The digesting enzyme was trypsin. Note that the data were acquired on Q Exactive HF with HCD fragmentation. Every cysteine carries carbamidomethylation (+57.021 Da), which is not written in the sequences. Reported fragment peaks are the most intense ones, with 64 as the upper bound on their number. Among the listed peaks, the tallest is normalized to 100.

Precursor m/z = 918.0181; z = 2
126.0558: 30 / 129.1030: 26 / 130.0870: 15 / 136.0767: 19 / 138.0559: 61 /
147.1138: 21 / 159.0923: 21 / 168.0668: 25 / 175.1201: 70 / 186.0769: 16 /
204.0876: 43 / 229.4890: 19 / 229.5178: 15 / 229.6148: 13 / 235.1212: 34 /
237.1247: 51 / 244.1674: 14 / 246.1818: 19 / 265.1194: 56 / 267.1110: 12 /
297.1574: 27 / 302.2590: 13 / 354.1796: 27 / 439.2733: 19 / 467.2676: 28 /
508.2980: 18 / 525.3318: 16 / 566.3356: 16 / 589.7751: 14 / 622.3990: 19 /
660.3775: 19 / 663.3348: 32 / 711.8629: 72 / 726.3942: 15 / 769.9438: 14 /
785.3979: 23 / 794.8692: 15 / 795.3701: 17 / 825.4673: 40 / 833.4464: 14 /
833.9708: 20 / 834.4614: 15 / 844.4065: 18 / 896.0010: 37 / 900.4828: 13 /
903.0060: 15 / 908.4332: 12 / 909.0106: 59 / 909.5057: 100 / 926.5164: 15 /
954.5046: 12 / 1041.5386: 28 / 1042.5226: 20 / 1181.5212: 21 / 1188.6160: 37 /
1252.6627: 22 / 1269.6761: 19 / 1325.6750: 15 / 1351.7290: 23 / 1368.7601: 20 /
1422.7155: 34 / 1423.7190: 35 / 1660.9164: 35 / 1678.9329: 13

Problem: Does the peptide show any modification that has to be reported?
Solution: None to report.

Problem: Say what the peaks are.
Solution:
y1 175.1201
y4 525.3318
y7 825.4673
y8 954.5046
y11 1269.6761
y12 1368.7601
y14++ 769.9438
y15++ 833.9708
b3 297.1574
b4 354.1796
b5 467.2676
b6 566.3356
b16 1660.9164
y4-NH3 508.2980
y11-NH3 1252.6627
y12-NH3 1351.7290
precursor-H2O++ 909.0106
precursor-NH3++ 909.5057

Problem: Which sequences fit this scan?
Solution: PAQGIVTTLENVSPPRR, probability 0.99

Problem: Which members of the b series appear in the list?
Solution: b3, b4, b5, b6 and b16.

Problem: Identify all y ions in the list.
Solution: y1, y4, y7, y8, y11, y12, y14 and y15.

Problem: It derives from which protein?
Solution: Fibronectin (FN1, Q28377), residues 1894 to 1910.